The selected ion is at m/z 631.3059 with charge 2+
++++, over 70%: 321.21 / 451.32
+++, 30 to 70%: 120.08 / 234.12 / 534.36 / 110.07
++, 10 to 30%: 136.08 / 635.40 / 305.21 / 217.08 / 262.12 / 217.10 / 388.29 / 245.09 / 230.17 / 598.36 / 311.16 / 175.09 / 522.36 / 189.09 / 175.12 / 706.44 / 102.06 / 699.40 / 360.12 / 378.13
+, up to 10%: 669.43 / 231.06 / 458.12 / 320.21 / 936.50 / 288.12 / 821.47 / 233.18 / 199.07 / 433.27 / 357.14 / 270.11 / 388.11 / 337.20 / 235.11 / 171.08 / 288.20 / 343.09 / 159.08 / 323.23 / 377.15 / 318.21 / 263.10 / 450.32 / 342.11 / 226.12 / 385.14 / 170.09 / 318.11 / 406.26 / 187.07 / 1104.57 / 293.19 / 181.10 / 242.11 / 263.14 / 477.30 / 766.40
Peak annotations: 451.32 -> y1; 598.36 -> y2; 699.40 -> y3; 262.12 -> b2; 377.15 -> b3; 534.36 -> y2-CH4SO; 635.40 -> y3-CH4SO; 706.44 -> y4-CH4SO; 821.47 -> y5-CH4SO; 936.50 -> y6-CH4SO; 245.09 -> b2-NH3; 360.12 -> b3-NH3; 234.12 -> a2; 270.11 -> int(DAT-H2O); 288.12 -> int(DAT); 378.13 -> int(FDD); 120.08 -> imm F; 305.21 -> cleaved tag
Proposed peptide: NFDDATM[Oxidation]K[TMTpro] (firm)
Modified residues: oxidation on M7 and a TMTpro tag on K8
Chemical formula: C47[13C]7H85N11[15N]2O19S
Calculated monoisotopic mass: 1260.5981 Da
Precursor mass error: -0.7 ppm
Intensity explained: 47%
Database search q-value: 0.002
Source protein: Calponin-2 (CNN2, Q99439)
Position in protein: 153-160
Species: Homo sapiens
Measured neutral mass: 1260.597 Da

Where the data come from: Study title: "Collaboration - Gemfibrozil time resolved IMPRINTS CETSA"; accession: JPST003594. The sample was taken from Homo sapiens. The protease here was trypsin. The fragmentation method was HCD, and the measurements were made on Q Exactive.